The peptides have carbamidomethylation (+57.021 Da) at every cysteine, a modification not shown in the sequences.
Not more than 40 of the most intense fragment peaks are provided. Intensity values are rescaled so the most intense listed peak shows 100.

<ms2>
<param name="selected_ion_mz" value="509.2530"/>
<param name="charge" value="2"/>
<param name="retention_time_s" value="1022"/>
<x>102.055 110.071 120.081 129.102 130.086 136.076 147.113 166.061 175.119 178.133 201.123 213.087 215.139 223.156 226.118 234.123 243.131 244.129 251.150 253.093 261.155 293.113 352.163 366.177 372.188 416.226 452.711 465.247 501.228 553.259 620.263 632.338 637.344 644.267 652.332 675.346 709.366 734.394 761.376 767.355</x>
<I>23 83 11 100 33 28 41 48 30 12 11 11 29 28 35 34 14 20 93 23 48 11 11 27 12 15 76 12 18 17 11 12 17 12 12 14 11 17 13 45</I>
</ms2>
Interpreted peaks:
mz,ion
147.113,y1 +K
261.155,y2 +N
553.259,y4 +YE
652.332,y5 +V
767.355,y6 +D
452.711,y7++ +H
251.150,b2 +LH
366.177,b3 +D
465.247,b4 +V
129.102,y1-H2O
130.086,y1-NH3
244.129,y2-NH3
372.188,y3-H2O
223.156,a2
253.093,int HD
293.113,int YE
352.163,int HDV
102.055,E immonium
110.071,H immonium
136.076,Y immonium
Sequence: LHDVYENK
P(correct): 0.99
Formula: C45H68N12O15
Calculated monoisotopic mass: 1016.4927 Da
Precursor error: -1.2 ppm
Bond coverage: 6 of 7
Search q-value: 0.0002
Observed mass: 1016.491 Da
Order not fixed by the main ion series: Y5-E6

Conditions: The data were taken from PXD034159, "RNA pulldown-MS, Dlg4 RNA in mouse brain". Organism: Mus musculus. Experimental condition: material: brain lysate; extract: RNA pulldown eluate (biotin elution). Enzyme: trypsin. Instrument for these spectra: Q Exactive HF.